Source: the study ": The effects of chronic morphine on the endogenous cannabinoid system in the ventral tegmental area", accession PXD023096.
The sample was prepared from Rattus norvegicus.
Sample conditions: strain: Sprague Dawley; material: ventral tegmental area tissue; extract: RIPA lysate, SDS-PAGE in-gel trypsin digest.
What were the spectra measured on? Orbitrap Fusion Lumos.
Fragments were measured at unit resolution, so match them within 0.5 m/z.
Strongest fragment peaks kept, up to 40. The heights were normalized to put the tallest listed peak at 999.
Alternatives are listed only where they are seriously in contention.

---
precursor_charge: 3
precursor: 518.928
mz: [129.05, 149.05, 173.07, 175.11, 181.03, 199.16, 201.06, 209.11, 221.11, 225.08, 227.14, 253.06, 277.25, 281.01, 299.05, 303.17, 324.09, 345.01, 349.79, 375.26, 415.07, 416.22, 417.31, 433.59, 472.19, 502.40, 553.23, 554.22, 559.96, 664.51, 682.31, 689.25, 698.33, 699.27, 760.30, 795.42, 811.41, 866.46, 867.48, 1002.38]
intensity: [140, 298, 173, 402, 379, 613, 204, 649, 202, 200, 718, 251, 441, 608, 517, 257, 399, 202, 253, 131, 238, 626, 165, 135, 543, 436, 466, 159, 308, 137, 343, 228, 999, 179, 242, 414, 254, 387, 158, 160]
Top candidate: (-17.03)-QPDLDHALEHLQR
Match confidence: secure, 99%
Mods: ammonia loss on the N-terminus
Calculated mass: 1553.7587 Da
Explained peaks: 209.11 is b2 | 416.22 is y3 | 553.23 is y4 | 277.25 is y4 2+ | 502.40 is y8 2+ | 795.42 is y6 | 175.11 is y1 | 324.09 is b3 | 866.46 is y7 | 181.03 is a2 | 682.31 is y5 | 559.96 is y9 2+ | 303.17 is y2 | 760.30 is b7 | 689.25 is b6 | 345.01 is b6 2+ | 417.31 is y3 isotope | 1002.38 is b9 | 554.22 is y4 isotope | 867.48 is y7 isotope | 433.59 is y7 2+